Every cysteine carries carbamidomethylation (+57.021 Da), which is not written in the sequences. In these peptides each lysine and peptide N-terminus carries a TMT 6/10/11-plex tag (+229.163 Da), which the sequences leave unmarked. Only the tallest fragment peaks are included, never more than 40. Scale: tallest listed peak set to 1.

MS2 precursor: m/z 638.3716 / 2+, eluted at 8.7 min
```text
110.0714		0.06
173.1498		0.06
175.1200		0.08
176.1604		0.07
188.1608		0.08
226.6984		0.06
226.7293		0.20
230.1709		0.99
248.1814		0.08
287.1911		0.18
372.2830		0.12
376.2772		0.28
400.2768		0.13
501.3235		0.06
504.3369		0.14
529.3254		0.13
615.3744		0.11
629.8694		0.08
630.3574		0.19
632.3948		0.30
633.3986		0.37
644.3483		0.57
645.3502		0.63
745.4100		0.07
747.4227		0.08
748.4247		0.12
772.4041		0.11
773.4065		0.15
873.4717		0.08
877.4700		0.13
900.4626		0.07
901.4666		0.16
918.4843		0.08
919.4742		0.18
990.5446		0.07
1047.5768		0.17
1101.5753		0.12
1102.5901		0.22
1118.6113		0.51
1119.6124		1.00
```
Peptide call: GLEDQQK (90%)
Modifications: only the fixed ones; Precursor mass error: +3.9 ppm; Share of listed intensity explained: 40%; Bond coverage: 6 of 6; Observed mass: 1274.729 Da; Residues whose order the peaks leave open: none
Assigned peaks: 230.1709 is intact tag, 287.1911 is b1, 372.2830 is a2, 376.2772 is y1, 400.2768 is b2, 501.3235 is a3, 504.3369 is y2, 529.3254 is b3, 615.3744 is y3-NH3, 632.3948 is y3, 644.3483 is b4, 747.4227 is y4, 772.4041 is b5, 900.4626 is b6

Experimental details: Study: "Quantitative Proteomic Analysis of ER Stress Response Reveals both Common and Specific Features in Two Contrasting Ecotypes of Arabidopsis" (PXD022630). The sample material stems from Arabidopsis thaliana. Recorded for this sample: material: whole seedlings. Proteolytic enzyme: trypsin. For these measurements the instrument was Q Exactive and fragmentation was done by HCD.